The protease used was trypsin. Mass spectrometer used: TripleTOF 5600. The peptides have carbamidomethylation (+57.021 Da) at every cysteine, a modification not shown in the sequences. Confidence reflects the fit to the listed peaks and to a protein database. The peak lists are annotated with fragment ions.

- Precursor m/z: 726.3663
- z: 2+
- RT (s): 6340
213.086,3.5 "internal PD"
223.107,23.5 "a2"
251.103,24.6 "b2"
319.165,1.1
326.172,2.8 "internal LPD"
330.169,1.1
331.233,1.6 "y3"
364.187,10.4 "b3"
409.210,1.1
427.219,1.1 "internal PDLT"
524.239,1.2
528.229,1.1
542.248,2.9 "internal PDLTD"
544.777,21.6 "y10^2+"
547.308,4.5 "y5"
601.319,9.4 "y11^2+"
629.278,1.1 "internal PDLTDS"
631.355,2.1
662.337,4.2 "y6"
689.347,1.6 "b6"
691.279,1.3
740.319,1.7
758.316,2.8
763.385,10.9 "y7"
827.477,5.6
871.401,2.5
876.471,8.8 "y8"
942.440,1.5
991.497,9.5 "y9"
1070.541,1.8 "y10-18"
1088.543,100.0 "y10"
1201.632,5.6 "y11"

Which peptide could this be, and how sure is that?
SYLPDLTDSELAK, probability 99%

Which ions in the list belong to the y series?
y3, y5, y6, y7, y8, y9, y10 and y11.